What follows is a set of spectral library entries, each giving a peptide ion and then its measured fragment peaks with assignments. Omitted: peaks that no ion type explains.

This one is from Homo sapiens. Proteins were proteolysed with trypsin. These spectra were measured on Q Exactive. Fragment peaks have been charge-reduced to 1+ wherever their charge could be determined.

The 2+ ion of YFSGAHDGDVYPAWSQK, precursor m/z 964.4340
101.071 10 "imm Q"
110.072 39 "imm H"
120.081 11 "imm F"
129.102 33 "y1-H2O"
130.086 11 "y1-NH3"
136.076 49 "imm Y"
147.113 19 "y1"
159.092 66 "imm W"
169.098 7 "internal-PA"
216.098 11 "internal-SQ"
253.092 10 "internal-HD"
257.161 12 "y2-H2O"
258.144 30 "y2-NH3"
283.144 23 "a2"
355.177 8 "internal-PAW"
362.203 49 "y3"
363.167 6 "internal-FSGA"
548.283 33 "y4"
716.372 100 "y6"
778.319 20 "b7"
879.440 19 "y7"
950.353 28 "b9"
1049.431 24 "b10"
1212.481 61 "b11"
1265.556 9 "y11"
Probability: 0.99

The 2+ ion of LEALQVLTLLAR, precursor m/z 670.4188
101.071 3 "imm Q"
102.055 3 "imm E"
157.133 10 "internal-AL-CO"
175.119 19 "y1"
185.128 12 "internal-AL"
185.165 2 "internal-VL-CO"
200.138 2 "internal-QV-CO"
201.087 6 "internal-EA"
213.159 2 "internal-VL"
215.139 43 "a2"
228.135 2 "internal-QV"
229.130 2 "y2-NH3"
242.149 11 "internal-LQ"
243.134 69 "b2"
246.156 6 "y2"
296.161 3 "b3-H2O"
313.186 8 "internal-ALQ"
314.171 66 "b3"
341.217 2 "internal-LQV"
342.214 2 "y3-NH3"
359.240 8 "y3"
399.260 9 "a4"
427.251 3 "b4"
442.229 2 "internal-EALQ"
472.323 9 "y4"
573.372 37 "y5"
686.454 76 "y6"
785.523 87 "y7"
895.574 6 "y8-H2O"
896.558 14 "y8-NH3"
913.583 100 "y8"
1026.660 38 "y9"
1080.677 3 "y10-NH3"
1097.707 54 "y10"
1226.740 3 "y11"
Probability: 0.99